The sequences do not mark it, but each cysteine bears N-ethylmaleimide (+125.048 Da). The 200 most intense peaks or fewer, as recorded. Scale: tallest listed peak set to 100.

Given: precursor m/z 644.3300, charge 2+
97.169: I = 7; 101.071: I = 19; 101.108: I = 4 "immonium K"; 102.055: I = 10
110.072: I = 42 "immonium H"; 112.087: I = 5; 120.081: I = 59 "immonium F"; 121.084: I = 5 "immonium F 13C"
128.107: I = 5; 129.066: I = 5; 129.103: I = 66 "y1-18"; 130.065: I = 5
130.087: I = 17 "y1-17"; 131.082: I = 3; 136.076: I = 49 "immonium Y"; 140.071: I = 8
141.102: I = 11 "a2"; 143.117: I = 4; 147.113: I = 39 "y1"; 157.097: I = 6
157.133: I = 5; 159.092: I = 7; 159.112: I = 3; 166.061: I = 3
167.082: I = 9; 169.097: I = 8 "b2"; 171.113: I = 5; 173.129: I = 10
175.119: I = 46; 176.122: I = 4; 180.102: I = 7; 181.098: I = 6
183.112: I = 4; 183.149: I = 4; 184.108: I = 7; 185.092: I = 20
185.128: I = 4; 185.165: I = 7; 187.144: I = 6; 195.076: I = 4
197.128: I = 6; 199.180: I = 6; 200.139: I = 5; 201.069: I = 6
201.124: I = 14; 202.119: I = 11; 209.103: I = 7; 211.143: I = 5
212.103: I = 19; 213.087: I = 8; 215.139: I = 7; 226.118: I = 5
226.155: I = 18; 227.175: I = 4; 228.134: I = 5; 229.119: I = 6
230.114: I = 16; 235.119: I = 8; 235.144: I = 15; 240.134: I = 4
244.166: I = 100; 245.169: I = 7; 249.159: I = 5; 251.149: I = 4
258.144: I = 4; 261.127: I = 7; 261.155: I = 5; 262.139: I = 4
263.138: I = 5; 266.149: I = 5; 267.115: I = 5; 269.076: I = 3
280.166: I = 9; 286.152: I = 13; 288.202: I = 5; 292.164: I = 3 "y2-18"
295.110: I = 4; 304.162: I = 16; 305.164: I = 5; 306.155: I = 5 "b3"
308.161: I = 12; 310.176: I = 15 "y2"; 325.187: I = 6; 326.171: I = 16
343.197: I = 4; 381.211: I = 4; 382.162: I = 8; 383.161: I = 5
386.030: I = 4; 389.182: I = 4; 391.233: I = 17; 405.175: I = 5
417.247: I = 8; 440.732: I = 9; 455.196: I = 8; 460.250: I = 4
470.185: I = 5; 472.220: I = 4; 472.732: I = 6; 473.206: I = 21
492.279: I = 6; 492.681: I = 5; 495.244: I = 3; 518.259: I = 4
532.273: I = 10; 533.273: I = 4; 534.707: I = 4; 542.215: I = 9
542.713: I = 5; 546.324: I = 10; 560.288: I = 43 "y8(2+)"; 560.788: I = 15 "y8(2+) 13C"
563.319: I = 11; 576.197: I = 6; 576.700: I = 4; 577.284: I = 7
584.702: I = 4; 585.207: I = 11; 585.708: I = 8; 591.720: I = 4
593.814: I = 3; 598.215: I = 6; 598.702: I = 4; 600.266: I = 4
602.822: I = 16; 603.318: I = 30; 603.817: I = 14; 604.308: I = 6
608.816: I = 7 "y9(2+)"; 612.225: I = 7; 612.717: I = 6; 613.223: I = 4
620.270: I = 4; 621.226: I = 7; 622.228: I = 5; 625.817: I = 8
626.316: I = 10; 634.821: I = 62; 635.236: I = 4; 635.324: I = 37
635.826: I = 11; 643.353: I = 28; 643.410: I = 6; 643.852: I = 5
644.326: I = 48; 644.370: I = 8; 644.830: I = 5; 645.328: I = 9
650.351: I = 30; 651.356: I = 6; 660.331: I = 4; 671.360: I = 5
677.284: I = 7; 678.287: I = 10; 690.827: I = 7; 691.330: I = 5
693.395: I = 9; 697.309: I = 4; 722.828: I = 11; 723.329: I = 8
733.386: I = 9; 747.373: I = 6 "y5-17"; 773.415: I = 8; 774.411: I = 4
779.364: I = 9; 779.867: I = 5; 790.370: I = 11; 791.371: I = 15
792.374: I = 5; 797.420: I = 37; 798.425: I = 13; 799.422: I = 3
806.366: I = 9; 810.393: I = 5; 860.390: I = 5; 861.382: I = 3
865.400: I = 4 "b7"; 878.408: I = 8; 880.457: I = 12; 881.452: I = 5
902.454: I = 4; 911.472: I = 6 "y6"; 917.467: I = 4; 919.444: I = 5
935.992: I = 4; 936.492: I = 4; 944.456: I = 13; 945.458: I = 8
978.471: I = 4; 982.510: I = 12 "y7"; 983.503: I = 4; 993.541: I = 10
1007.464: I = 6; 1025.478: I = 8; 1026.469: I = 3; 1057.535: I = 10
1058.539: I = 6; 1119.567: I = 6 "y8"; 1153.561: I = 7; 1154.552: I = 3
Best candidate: APHAFCLIYK
Reliability: strong, 90%
Elemental formula: C62H90N14O14S
Calculated mass: 1286.6482 Da
Explained intensity: 21%
Cleavages seen: 7 of 9
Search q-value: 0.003
Protein: DENN domain-containing protein Crag (Crag, Q9W3D3)
Observed mass: 1286.645 Da
Residues the ladder does not order: F5-L7
Looks chimeric with: QTLM[Oxidation]FSATFPK, charge 2, m/z 643.83; its peaks: 230.114: b2; 244.166: y2; 343.197: b3; 391.233: y3; 492.279: y4; 563.319: y5; 650.351: y6; 797.420: y7; 944.456: y8; 1057.535: y9

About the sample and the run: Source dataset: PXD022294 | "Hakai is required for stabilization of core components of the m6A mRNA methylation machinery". The sample derives from Drosophila melanogaster. The sample: strain: S2R+; material: cells; genotype: control knockdown (lacZ dsRNA). Cleaved with trypsin. MS instrument: Q Exactive Plus | fragmentation: HCD.